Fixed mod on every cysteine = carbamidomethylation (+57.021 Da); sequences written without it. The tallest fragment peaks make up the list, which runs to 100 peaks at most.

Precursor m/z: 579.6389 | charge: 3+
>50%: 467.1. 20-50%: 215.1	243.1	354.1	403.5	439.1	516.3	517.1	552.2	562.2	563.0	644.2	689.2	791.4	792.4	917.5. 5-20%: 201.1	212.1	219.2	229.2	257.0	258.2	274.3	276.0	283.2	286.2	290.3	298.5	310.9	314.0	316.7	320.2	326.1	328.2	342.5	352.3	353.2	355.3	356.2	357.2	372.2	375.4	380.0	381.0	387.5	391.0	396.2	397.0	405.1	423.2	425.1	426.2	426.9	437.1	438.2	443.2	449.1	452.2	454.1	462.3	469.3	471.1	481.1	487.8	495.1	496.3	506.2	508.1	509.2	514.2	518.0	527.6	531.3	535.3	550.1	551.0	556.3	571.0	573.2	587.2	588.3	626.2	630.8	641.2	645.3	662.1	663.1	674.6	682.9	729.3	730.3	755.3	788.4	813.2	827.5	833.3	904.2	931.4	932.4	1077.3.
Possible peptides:
  ANAASVFGDIFQLLDR: 99%
PTMs: none | Mass error: +3.2 ppm | Backbone bonds with an ion: 8 of 15 | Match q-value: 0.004 | Protein match: Type II restriction enzyme BsuMI component YdiS (ydiS, O34885) | Precursor neutral mass: 1735.895 Da
Peak assignments:
m/z 229.2: a3
m/z 257.0: b3
m/z 290.3: y2
m/z 328.2: b4
m/z 514.2: b6
m/z 516.3: y4
m/z 644.2: y5
m/z 645.3: y5 iso1
m/z 662.1: y11²⁺
m/z 791.4: y6
m/z 833.3: b9 or y15²⁺

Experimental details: Material from Bacillus subtilis subsp. subtilis NCIB 3610 = ATCC 6051 = DSM 10 was analysed. Sample conditions: strain: NCIB 3610; material: pellicle biofilm cells; time: 32 h. Digested with trypsin. Peptide fragmentation: HCD. Expect fragment mass errors of up to 0.5 m/z.